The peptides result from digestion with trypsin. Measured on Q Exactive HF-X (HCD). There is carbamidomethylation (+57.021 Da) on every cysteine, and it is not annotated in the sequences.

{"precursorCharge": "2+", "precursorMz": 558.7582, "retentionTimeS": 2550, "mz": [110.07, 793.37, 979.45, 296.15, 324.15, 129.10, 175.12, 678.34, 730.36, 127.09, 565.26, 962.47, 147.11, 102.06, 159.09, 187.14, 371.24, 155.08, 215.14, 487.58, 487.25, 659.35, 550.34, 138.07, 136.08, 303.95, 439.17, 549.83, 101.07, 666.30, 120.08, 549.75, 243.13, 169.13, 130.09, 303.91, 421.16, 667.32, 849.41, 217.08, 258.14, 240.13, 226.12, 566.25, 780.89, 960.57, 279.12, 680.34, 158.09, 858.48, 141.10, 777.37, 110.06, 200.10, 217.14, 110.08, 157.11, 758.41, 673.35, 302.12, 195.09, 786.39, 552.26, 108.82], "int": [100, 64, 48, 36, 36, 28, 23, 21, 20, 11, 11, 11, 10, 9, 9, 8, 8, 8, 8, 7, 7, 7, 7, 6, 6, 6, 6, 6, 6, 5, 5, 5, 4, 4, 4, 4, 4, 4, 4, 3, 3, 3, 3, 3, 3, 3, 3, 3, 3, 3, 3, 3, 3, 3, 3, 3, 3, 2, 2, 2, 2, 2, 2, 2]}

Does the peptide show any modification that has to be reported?
Modifications to report: none.

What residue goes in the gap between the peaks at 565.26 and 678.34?
Observed 113.08, residue mass 113.08, matched to leucine or isoleucine (L/I).

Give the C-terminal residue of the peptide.
Arginine (R)

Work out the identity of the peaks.
175.12: y1
565.26: y5
678.34: y6
793.37: y7
979.45: y8
324.15: b2
439.17: b3
157.11: y1-H2O
158.09: y1-NH3
421.16: b3-H2O
296.15: a2
549.75: precursor-H2O++
217.08: int(SE)
302.12: int(WD)
102.06: immonium E
110.07: immonium H
159.09: immonium W

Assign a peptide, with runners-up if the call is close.
HWDISSSER
Reliability: 99%

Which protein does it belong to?
tRNA-dihydrouridine(47) synthase [NAD(P)(+)]-like (Dus3l, Q91XI1), residues 525 to 533.

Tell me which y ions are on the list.
y1, y5, y6, y7 and y8.

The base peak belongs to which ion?
Ion: immonium H. m/z: 110.07. Corresponds to the immonium ion of histidine.

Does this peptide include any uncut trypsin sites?
None.